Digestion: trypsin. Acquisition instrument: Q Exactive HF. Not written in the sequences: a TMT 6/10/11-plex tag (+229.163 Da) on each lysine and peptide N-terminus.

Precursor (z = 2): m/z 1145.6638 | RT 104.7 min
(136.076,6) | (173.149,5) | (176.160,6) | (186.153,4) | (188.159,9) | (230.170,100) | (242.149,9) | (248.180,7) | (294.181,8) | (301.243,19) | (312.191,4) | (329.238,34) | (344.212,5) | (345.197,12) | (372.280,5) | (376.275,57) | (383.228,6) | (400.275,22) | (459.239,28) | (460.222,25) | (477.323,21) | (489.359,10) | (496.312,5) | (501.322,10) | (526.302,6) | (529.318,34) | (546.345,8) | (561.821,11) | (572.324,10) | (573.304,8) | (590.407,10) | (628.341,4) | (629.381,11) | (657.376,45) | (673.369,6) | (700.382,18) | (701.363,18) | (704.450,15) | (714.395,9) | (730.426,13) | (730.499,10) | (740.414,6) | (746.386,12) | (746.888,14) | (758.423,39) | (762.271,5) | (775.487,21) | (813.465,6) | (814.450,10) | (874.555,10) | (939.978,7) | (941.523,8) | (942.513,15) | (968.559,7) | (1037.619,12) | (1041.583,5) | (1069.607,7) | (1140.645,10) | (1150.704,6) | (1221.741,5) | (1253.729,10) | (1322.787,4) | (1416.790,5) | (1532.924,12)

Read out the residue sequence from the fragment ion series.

Precursor m/z = 1145.6638, charge = 2+, neutral mass = 2289.313 Da.

y series, reading in from the C-terminus, initial value water plus a proton (19.018):
y1 376.275: +357.257 = K(+229.16)
y2 477.323: +101.048 = T
y3 590.407: +113.084 = L/I
y4 704.450: +114.043 = N
y5 775.487: +71.037 = A
y6 874.555: +99.068 = V
y7 1037.619: +163.064 = Y
y8 1150.704: +113.085 = L/I
y9 1221.741: +71.037 = A
y10 1322.787: +101.046 = T
y12 1532.924: +210.137 = a gap (could be L/I + P, in either order)
Between the last y ion and the whole peptide (MH+): 757.40 = an unread stretch

Here is the b series, read from the N-terminus and starting from a proton (1.007):
b1 329.238: +328.231 = V with the terminal +229.16
b2 400.275: +71.037 = A
b3 529.318: +129.043 = E
b4 657.376: +128.058 = Q
b5 758.423: +101.047 = T
b7 968.559: +210.136 = a gap (could be L/I + P, in either order)
b8 1069.607: +101.048 = T
b9 1140.645: +71.038 = A
b10 1253.729: +113.084 = L/I
b11 1416.790: +163.061 = Y

These singly charged ions give only part of the sequence: VAEQT[210.136]TALYVANLTK. Leu and Ile weigh the same, so both are written L.

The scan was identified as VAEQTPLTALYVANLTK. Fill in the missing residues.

The gap of 210.136 is PL, calculated 210.137.
Calculated mass 2289.335 Da; observed 2289.313 Da.

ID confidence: 99%
Peak identities: intact tag at 230.170; y1 at 376.275; b4 at 657.376; b5 at 758.423; b3 at 529.318; b1 at 329.238; b2 at 400.275; y2 at 477.323; y5 at 775.487; a1 at 301.243; y4 at 704.450; a5 at 730.426; y12 at 1532.924; y7 at 1037.619; a4 at 629.381; y6 at 874.555; y3 at 590.407; b10 at 1253.729; b9 at 1140.645; a3 at 501.322; TPL-18 internal at 294.181; b7 at 968.559; b8 at 1069.607; y8 at 1150.704; PLTA internal at 383.228; imm Y at 136.076; b5-18 at 740.414; y9 at 1221.741; a2 at 372.280; b11 at 1416.790; PLTAL internal at 496.312; TPL internal at 312.191; y10 at 1322.787